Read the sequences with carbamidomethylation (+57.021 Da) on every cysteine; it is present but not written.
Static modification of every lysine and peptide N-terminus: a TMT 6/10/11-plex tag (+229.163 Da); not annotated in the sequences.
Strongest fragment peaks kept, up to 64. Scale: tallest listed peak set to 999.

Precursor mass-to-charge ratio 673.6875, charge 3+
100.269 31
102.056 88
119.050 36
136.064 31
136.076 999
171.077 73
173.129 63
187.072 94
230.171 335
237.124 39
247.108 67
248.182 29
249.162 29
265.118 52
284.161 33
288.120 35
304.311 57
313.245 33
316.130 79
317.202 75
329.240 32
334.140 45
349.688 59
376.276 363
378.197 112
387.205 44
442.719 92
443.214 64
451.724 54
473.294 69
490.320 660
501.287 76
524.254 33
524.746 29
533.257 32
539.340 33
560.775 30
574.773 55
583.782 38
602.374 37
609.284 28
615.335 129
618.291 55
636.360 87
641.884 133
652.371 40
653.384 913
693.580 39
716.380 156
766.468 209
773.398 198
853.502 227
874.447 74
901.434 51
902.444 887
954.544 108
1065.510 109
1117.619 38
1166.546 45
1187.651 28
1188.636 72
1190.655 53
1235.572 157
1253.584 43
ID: SPSNTGEYTSLYNK - 0.99
Modified residues: only the fixed ones
Molecular formula: C83[13C]8H141N19[15N]2O30
Error: +2.2 ppm
Intensity explained: 78%
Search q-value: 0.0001
Neutral mass: 2018.041 Da
Order not fixed by the main ion series: P2-S3
Fragment annotation:
- y1, 376.276
- y2, 490.320
- y3, 653.384
- y4, 766.468
- y5, 853.502
- y6, 954.544
- y7, 1117.619
- b1, 317.202
- b3, 501.287
- b4, 615.335
- b5, 716.380
- b6, 773.398
- b7, 902.444
- b8, 1065.510
- b9, 1166.546
- b10, 1253.584
- y3-NH3, 636.360
- b10-H2O, 1235.572
- a3, 473.294
- a7, 874.447
- int(GE), 187.072
- int(YT-CO), 237.124
- int(YT-H2O), 247.108
- int(YT), 265.118
- int(TGE), 288.120
- imm E, 102.056
- imm Y, 136.076
- tag ion, 230.171

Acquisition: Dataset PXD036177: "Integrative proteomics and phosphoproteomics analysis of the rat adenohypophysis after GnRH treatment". Material from Rattus norvegicus was analysed. Sample conditions: material: adenohypophysis; multiplexed conditions: negative control and GnRH (gonadorelin) treated. Enzyme used for proteolysis: trypsin. For these measurements the instrument was Q Exactive HF and fragmentation was done by HCD.